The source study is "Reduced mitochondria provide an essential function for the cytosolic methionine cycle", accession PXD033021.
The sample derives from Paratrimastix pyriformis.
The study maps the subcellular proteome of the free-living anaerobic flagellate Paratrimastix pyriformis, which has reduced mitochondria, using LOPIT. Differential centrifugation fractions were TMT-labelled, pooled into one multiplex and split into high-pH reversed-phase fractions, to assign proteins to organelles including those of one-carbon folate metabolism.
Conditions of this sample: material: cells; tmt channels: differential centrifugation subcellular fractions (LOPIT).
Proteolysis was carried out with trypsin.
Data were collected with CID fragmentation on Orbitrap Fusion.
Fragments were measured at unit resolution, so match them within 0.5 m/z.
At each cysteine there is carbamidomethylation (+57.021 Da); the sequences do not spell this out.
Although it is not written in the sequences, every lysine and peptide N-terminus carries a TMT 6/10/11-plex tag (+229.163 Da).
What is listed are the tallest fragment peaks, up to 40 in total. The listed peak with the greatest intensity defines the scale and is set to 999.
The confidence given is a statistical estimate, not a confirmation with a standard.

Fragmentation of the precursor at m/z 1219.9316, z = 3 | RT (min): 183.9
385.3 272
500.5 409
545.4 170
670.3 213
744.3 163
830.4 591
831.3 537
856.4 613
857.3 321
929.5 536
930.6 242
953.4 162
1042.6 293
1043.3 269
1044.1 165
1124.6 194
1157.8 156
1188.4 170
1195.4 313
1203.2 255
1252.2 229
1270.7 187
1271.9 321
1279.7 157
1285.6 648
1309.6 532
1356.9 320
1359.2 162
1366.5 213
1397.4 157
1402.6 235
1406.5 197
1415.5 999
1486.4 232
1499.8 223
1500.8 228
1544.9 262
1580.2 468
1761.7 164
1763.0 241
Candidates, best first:
- EADVVIWDGGNNDFSFYQTDLLVCVADPLR (0.90)
Chemical formula: C161[13C]4H246N39[15N]O52S
Precursor mass error: +1.9 ppm
Backbone bonds with an ion: 11 of 29
Protein match: Cobalamin synthesis protein P47K (PAPYR_6463, A0ABQ8UME8)
Species: Paratrimastix pyriformis
Order not shown by the fragments: E1-D3, V4-G10, N11-F14, S15-Y17, Q18-T19, V25-A26, P28-R30
Assigned peaks: 385.3 y3, 670.3 y6, 830.4 y7, 929.5 y8, 1270.7 y11, 1499.8 y13, 545.4 b3, 1271.9 b10, 1761.7 b14, 1252.2 b20^2, 1580.2 b26^2, 1042.6 y9 or b7, 930.6 y8+i, 1500.8 y13+i